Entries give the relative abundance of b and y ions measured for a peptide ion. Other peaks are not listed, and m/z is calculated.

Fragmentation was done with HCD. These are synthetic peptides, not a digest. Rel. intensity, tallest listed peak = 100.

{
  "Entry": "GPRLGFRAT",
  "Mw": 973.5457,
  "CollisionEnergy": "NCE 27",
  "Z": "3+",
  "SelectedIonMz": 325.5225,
  "mass": [120.0655, 155.0815, 156.0949, 191.1026, 212.6370, 247.6397, 276.1505, 311.1826, 347.2037, 392.7325, 410.7430, 424.2667, 459.2694, 481.2881, 494.2722, 551.2936, 628.3566, 664.3777],
  "i": [13, 5, 16, 3, 3, 4, 2, 41, 37, 33, 99, 7, 100, 14, 50, 70, 2, 9],
  "annotation": ["y1", "b2", "b3^2+", "y2", "b4^2+", "y4^2+", "y5^2+", "b3", "y3", "b7^2+", "y7^2+", "b4", "y8^2+", "b5", "y4", "y5", "b6", "y6"]
}

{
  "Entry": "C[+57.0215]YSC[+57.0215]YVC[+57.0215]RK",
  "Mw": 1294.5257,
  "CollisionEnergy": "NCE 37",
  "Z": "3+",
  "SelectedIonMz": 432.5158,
  "mass": [147.1128, 303.2139, 324.1013, 363.1918, 411.1333, 443.2071, 463.2446, 486.7231, 562.3130, 725.3763, 885.4070, 972.4390],
  "i": [47, 12, 31, 12, 24, 14, 100, 13, 86, 82, 16, 15],
  "annotation": ["y1", "y2", "b2", "y5^2+", "b3", "y6^2+", "y3", "y7^2+", "y4", "y5", "y6", "y7"]
}

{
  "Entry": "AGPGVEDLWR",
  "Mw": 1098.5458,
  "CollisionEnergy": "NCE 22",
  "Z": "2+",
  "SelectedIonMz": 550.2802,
  "mass": [175.1190, 283.1401, 361.1983, 382.2085, 474.2823, 486.2509, 511.2511, 514.7616, 589.3093, 718.3519, 817.4203, 874.4418],
  "i": [2, 3, 2, 10, 1, 100, 2, 13, 3, 13, 3, 3],
  "annotation": ["y1", "b4", "y2", "b5", "y3", "y8^2+", "b6", "y9^2+", "y4", "y5", "y6", "y7"]
}

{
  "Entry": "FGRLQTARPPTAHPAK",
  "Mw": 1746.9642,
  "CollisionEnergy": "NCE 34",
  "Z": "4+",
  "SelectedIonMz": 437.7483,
  "mass": [147.1128, 158.1050, 218.1499, 226.6344, 301.6741, 310.8471, 315.2027, 343.1980, 352.1979, 361.1983, 409.2315, 409.7296, 452.2616, 465.7670, 474.2823, 478.5969, 514.2934, 515.2987, 523.2987, 534.3058, 573.8226, 602.3409, 613.3436, 624.3464, 648.8622, 694.3939, 717.3917, 721.3992, 774.4257, 818.4519, 930.5268],
  "i": [69, 9, 37, 7, 3, 5, 100, 5, 2, 15, 2, 6, 3, 16, 7, 9, 5, 5, 12, 74, 19, 5, 42, 6, 100, 3, 47, 3, 3, 7, 3],
  "annotation": ["y1", "y3^2+", "y2", "y4^2+", "b5^2+", "b8^3+", "y3", "b9^3+", "b6^2+", "b3", "b11^3+", "y8^2+", "y4", "b8^2+", "b4", "b13^3+", "b9^2+", "y14^3+", "y5", "y15^3+", "y11^2+", "b5", "b11^2+", "y6", "b12^2+", "y13^2+", "b13^2+", "y7", "b7", "y8", "b8"]
}

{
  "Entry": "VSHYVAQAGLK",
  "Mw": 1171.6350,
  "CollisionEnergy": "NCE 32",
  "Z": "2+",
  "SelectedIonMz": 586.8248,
  "mass": [147.1128, 187.1077, 260.1969, 317.2183, 324.1666, 388.2554, 487.2299, 493.7745, 516.3140, 537.2905, 657.3355, 686.4196, 785.3940, 849.4828, 856.4312, 913.4526, 986.5418],
  "i": [23, 5, 7, 14, 36, 16, 18, 100, 7, 36, 5, 57, 5, 77, 2, 7, 7],
  "annotation": ["y1", "b2", "y2", "y3", "b3", "y4", "b4", "y9^2+", "y5", "y10^2+", "b6", "y7", "b7", "y8", "b8", "b9", "y9"]
}

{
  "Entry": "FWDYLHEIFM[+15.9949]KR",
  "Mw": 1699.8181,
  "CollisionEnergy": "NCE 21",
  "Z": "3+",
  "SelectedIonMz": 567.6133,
  "mass": [334.1550, 355.7045, 431.6978, 449.1819, 488.7553, 496.2191, 545.2973, 597.3177, 626.8290, 684.3425, 710.4018, 777.3821, 839.4444],
  "i": [19, 1, 1, 3, 3, 1, 3, 2, 10, 100, 1, 27, 1],
  "annotation": ["b2", "y5^2+", "b6^2+", "b3", "y7^2+", "b7^2+", "y8^2+", "y4", "y9^2+", "y10^2+", "y5", "y11^2+", "y6"]
}

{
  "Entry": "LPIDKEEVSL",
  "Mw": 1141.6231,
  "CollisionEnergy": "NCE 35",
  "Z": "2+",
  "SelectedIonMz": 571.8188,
  "mass": [132.1019, 211.1441, 219.1339, 318.2024, 324.2282, 348.7000, 413.2213, 439.2551, 462.7555, 506.2715, 515.2768, 567.3501, 576.2875, 696.3926, 704.3825, 819.4094, 825.4352, 924.5037, 932.4935, 1011.5357, 1029.5463],
  "i": [45, 46, 100, 3, 4, 1, 4, 9, 2, 12, 58, 6, 2, 9, 9, 39, 21, 13, 26, 5, 14],
  "annotation": ["y1", "b2", "y2", "y3", "b3", "b6^2+", "b7^2+", "b4", "b8^2+", "b9^2+", "y9^2+", "b5", "y5", "b6", "y6", "y7", "b7", "b8", "y8", "b9", "y9"]
}

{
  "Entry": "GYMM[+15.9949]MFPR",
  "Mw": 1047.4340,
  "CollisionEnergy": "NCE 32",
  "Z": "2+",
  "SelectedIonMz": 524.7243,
  "mass": [175.1190, 221.0921, 272.1717, 349.1617, 352.1326, 414.6819, 419.2401, 496.2136, 499.1680, 550.2806, 630.2084, 697.3160, 828.3565],
  "i": [22, 37, 60, 11, 18, 33, 45, 3, 5, 100, 2, 82, 59],
  "annotation": ["y1", "b2", "y2", "y5^2+", "b3", "y6^2+", "y3", "y7^2+", "b4", "y4", "b5", "y5", "y6"]
}

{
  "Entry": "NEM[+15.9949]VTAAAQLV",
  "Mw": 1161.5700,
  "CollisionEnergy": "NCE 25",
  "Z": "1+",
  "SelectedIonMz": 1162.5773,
  "mass": [244.0928, 359.2289, 391.1282, 490.1966, 572.3402, 591.2443, 662.2814, 673.3879, 733.3185, 804.3557, 932.4142, 1045.4983],
  "i": [4, 5, 44, 31, 9, 36, 47, 17, 100, 93, 66, 98],
  "annotation": ["b2", "y3", "b3", "b4", "y6", "b5", "b6", "y7", "b7", "b8", "b9", "b10"]
}

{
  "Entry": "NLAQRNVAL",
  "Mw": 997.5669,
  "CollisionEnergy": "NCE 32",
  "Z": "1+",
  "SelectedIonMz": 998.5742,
  "mass": [228.1343, 299.1714, 572.3515, 583.3311, 697.3740, 867.4796],
  "i": [59, 46, 32, 100, 62, 79],
  "annotation": ["b2", "b3", "y5", "b5", "b6", "b8"]
}